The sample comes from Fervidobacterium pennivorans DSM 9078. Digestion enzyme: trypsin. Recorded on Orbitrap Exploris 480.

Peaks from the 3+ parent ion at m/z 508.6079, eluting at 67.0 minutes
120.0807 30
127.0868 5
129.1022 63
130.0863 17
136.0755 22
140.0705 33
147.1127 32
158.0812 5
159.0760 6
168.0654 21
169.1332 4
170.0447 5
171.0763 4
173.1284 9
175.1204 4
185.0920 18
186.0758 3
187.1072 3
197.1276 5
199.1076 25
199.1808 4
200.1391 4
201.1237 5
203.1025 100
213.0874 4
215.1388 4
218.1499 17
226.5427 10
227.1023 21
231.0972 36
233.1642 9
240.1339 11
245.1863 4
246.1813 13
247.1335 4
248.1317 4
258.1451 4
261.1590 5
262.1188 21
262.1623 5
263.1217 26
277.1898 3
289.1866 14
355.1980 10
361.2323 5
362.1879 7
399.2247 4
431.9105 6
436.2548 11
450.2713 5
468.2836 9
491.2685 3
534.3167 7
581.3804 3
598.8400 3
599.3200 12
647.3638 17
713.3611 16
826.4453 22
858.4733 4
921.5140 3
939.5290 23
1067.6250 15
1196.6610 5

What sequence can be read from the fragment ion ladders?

The precursor's neutral mass is 1522.802 Da, given m/z 508.6079 and charge 3+.

y ladder as read from the C-terminus, with water plus a proton (19.018) as the base:
y1 147.1127: +128.0949 = K
y2 218.1499: +71.0372 = A
y3 289.1866: +71.0367 = A
y4 436.2548: +147.0682 = F
y5 599.3200: +163.0652 = Y
y6 713.3611: +114.0411 = N
y7 826.4453: +113.0842 = L/I
y8 939.5290: +113.0837 = L/I
y9 1067.6250: +128.0960 = K
y10 1196.6610: +129.0360 = E
Gap between the last y ion and the whole peptide (MH+): 327.15 = a gap, not read here

What the steps support is [327.15 Da]EKLLNYFAAK; they leave the rest open. Mass does not tell L from I, so L stands for either.

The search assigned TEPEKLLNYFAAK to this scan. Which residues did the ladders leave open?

TEP weighs 327.143, for the gap of 327.15.
The peptide's calculated mass is 1522.803 Da.

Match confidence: near certain, 99%
What each peak is: 147.1127 y1; 218.1499 y2; 289.1866 y3; 436.2548 y4; 599.3200 y5; 713.3611 y6; 826.4453 y7; 939.5290 y8; 1067.6250 y9; 534.3167 y9^2+; 1196.6610 y10; 598.8400 y10^2+; 647.3638 y11^2+; 431.9105 y11^3+; 231.0972 b2; 129.1022 y1-H2O; 130.0863 y1-NH3; 200.1391 y2-H2O; 201.1237 y2-NH3; 213.0874 b2-H2O; 203.1025 a2; 199.1076 int(EP-CO); 227.1023 int(EP); 240.1339 int(EK-H2O); 258.1451 int(EK); 355.1980 int(PEK); 468.2836 int(PEKL); 120.0807 imm F; 136.0755 imm Y